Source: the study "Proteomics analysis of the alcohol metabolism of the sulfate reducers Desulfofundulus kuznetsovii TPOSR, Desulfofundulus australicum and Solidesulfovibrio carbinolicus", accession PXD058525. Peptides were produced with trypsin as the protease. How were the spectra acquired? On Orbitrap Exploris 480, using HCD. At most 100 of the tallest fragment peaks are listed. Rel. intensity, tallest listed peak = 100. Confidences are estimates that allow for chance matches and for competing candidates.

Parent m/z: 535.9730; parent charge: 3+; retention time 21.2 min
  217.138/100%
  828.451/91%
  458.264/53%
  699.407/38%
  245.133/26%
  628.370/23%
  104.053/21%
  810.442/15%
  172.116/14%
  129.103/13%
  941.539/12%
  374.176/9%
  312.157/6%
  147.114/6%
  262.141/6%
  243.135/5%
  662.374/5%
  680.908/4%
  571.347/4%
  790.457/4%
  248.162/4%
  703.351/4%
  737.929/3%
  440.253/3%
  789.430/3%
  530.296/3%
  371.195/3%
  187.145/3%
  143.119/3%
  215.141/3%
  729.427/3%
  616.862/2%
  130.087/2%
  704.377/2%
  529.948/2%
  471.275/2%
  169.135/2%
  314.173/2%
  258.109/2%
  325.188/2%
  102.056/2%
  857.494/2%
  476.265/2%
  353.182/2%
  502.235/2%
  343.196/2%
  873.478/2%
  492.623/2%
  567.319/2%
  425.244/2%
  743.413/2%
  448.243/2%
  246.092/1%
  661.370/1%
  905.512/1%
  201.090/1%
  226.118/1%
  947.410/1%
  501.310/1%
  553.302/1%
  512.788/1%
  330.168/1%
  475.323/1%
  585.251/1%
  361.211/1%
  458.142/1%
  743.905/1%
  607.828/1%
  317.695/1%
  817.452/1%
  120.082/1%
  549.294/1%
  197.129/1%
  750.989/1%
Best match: MNKSELIKTLAETK [90%]
PTMs: none
Elemental formula: C69H124N18O23S
Precursor mass error: +10.2 ppm
Share of listed intensity explained: 13%
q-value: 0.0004
Peak assignments: 102.056 Imm-E, 104.053 Imm-M, 129.103 y1-H2O, 130.087 y1-NH3, 147.114 y1, 246.092 b2, 248.162 y2, 448.243 y4, 530.296 precursor-NH3^3+, 616.862 y11^2+, 662.374 y6, 680.908 y12^2+, 703.351 b6, 729.427 y13-NH3^2+, 737.929 y13^2+
Probable co-eluting peptide: MIEAGLPVDK (2+), giving 245.133 b2, 262.141 y2, 361.211 y3, 374.176 b3, 458.264 y4, 502.235 b5, 571.347 y5, 628.370 y6, 699.407 y7, 828.451 y8, 941.539 y9